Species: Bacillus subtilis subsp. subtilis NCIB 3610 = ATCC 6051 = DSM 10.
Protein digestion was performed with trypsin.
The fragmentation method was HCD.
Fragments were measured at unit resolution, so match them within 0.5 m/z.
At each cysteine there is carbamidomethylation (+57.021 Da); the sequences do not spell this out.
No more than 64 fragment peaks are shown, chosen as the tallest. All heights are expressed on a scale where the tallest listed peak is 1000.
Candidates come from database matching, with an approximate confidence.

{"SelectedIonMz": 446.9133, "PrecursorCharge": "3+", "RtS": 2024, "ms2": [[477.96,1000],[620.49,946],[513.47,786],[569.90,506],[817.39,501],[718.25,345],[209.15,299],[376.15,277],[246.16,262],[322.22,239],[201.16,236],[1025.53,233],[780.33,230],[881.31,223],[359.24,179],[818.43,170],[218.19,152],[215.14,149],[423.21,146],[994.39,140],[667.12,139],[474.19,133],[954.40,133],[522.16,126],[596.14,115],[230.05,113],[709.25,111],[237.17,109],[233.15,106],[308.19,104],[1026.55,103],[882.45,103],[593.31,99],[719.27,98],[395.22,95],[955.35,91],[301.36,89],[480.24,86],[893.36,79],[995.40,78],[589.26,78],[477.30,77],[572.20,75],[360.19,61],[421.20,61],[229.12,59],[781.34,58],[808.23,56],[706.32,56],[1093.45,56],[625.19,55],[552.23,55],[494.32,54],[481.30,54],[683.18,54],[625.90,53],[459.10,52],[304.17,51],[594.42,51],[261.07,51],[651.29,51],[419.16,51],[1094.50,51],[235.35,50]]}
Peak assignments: y_2 246.16, y_3 359.24, y_4 474.19, y_5 589.26, y_6 718.25, y_7 817.39, y_8 954.40, y_8++ 477.96, y_9 1025.53, y_9++ 513.47, y_10++ 569.90, y_11++ 620.49, b_2 201.16, b_5 522.16, b_7++ 376.15, b_10 1093.45, y_2-NH3 229.12, y_5-NH3 572.20, a_5 494.32, y_3 iso1 360.19, y_6 iso1 719.27, y_7 iso1 818.43, y_8 iso1 955.35, y_9 iso1 1026.55
Candidate sequences:
1. VTIAHVEDDIVK: secure
Molecular formula: C59H99N15O20
Backbone bonds with an ion: 10 of 11
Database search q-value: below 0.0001
Protein: Intracellular iron chaperone frataxin (fra, Q797E6)
Position in protein: 69-80